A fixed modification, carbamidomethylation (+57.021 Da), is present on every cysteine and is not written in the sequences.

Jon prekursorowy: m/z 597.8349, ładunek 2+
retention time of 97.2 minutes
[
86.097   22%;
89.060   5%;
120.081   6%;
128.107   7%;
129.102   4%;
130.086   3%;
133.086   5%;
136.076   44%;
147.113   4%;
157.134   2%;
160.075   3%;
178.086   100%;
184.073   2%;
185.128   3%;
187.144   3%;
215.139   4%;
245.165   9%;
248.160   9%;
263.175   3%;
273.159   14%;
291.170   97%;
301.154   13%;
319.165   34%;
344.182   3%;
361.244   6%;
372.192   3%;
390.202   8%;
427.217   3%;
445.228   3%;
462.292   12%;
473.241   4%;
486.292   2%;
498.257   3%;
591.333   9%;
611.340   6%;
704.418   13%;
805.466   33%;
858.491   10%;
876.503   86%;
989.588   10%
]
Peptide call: [+42.0106]-YLATLETLTK, confident
Monoisotopic mass: 1193.6544 Da
Cleavages seen: 9 of 9
Residues the ladder does not order: none
Peak assignments: 86.097 [immonium L/I], 129.102 [y(1)-H2O], 130.086 [y(1)-NH3], 136.076 [immonium Y], 147.113 [y(1)], 157.134 [int. LA-CO], 178.086 [a(1)], 185.128 [int. LA], 187.144 [int. TL-CO], 215.139 [int. TL], 248.160 [y(2)], 291.170 [a(2)], 301.154 [b(2)-H2O], 319.165 [b(2)], 344.182 [int. TLE], 361.244 [y(3)], 372.192 [b(3)-H2O], 390.202 [b(3)], 445.228 [int. TLET], 462.292 [y(4)], 473.241 [b(4)-H2O], 486.292 [y(9)-H2O++], 591.333 [y(5)], 704.418 [y(6)], 805.466 [y(7)], 858.491 [y(8)-H2O], 876.503 [y(8)], 989.588 [y(9)]

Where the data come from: Organism: Homo sapiens. Recorded for this sample: strain: A549; material: cells; treatment: TNF-alpha; extract: FLAG-TNF receptor complex pull-down, in-gel digestion; method: SILAC labelling; fraction: 2. Enzyme: trypsin. Which fragmentation method? HCD.